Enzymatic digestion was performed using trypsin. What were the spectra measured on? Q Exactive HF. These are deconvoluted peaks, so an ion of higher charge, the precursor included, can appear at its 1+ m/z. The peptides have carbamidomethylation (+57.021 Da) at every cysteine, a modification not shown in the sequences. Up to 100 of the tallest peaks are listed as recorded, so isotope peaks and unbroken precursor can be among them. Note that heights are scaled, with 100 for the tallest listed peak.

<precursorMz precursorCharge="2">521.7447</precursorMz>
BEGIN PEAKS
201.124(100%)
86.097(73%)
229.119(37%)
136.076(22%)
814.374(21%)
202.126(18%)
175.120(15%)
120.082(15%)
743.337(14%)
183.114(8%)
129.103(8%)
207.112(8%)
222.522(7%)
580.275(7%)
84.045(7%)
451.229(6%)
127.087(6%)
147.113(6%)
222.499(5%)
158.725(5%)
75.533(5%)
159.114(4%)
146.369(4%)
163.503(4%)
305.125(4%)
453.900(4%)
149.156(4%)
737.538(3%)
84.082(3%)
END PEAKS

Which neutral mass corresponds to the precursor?
Computed: 1041.475 Da. Method: (m/z − 1.00728) × 2.

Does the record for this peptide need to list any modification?
No, nothing to report.

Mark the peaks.
175.120 [y1 +R], 451.229 [y3 +FE], 580.275 [y4 +E], 743.337 [y5 +Y], 814.374 [y6 +A], 229.119 [b2 +DL], 201.124 [a2], 84.045 [Imm-E-H2O], 86.097 [Imm-L/I], 120.082 [Imm-F], 136.076 [Imm-Y], 202.126 [a2 iso1]

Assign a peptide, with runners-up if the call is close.
1. DLAYEFER | 0.99

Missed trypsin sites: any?
No, none.

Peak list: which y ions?
y1, y3, y4, y5 and y6.